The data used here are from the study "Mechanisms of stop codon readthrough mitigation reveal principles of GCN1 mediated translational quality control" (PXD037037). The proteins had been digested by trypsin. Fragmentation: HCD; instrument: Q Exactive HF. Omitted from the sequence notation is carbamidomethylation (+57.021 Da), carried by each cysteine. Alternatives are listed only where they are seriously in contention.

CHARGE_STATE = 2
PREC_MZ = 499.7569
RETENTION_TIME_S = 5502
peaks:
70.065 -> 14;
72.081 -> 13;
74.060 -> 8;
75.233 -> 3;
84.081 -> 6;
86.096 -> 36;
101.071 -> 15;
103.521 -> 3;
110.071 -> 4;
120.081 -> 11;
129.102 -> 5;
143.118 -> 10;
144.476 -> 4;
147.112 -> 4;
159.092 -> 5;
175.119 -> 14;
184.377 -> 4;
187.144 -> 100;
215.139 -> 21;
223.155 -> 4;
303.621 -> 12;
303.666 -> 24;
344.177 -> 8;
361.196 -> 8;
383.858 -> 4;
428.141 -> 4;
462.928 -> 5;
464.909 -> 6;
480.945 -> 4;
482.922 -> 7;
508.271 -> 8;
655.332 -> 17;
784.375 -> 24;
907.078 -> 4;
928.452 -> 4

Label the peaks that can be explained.
74.06 → a1
86.10 → imm L/I
120.08 → imm F
159.09 → imm W
175.12 → y1
187.14 → a2
215.14 → b2
344.18 → b3
361.20 → y2
508.27 → y3
655.33 → y4
784.38 → y5

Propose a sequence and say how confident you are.
TLEFFWR
Confidence: very strong

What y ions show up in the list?
y1, y2, y3, y4 and y5.

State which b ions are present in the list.
b2 and b3.

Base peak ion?
The m/z 187.144 peak is a2, meaning the first 2 residues (TL), charge 1+, minus CO.

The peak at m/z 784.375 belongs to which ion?
Identity of m/z 784.375: y5 - the last 5 residues (EFFWR), charge 1+.